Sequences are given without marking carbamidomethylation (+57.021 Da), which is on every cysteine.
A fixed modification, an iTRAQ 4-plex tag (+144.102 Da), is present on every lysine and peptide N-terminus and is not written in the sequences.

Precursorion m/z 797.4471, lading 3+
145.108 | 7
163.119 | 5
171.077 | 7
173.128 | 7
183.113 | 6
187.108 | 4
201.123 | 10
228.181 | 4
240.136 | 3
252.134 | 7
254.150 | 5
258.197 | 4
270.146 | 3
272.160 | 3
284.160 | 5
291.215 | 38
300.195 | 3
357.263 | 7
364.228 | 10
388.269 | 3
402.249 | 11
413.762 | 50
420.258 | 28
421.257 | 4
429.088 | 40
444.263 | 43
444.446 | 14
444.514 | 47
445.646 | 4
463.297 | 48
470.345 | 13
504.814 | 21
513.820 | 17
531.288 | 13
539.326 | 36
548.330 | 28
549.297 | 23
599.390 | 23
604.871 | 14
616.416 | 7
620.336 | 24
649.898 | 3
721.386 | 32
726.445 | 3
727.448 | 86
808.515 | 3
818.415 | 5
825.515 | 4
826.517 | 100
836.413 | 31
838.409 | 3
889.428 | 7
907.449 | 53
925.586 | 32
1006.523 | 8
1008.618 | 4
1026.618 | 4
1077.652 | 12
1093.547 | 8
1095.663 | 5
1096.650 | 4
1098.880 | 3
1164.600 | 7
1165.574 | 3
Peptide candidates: {"LVLEQVVTSIASVADTAEEK": 0.99}
Mods: only the fixed ones | Chemical formula: C99[13C]6H180N24[15N]2O36 | Calculated monoisotopic mass: 2389.3196 Da | Matched intensity: 55% | Backbone bonds with an ion: 16 of 19 | Protein: Importin-5 (IPO5, O00410) | Protein positions: 507-526 | Protein's organism: Homo sapiens | Observed mass: 2389.319 Da
Ions assigned: whole tag = 145.108; int. VT-CO = 173.128; int. VT-H2O = 183.113; int. SV = 187.108; int. VT = 201.123; int. SIA-H2O = 254.150; b1 = 258.197; int. SIA = 272.160; y1 = 291.215; int. VVT = 300.195; b2 = 357.263; y2-H2O = 402.249; y2 = 420.258; b3 = 470.345; y3-H2O = 531.288; y3 = 549.297; b4 = 599.390; y4 = 620.336; y5 = 721.386; b5 = 727.448; b6 = 826.517; y6 = 836.413; y7 = 907.449; b7 = 925.586; y8 = 1006.523; b8-H2O = 1008.618; y9 = 1093.547; b9-H2O = 1095.663

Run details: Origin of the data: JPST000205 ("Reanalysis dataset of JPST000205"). Sample source (organism): Homo sapiens. Conditions of this sample: strain: HCT116; material: cells; health: colorectal cancer; itraq mix: metastatic clone (116, 117) vs non-metastatic parent clone (114, 115). Enzymatic digestion was performed using trypsin. Data were collected on LTQ Orbitrap Velos.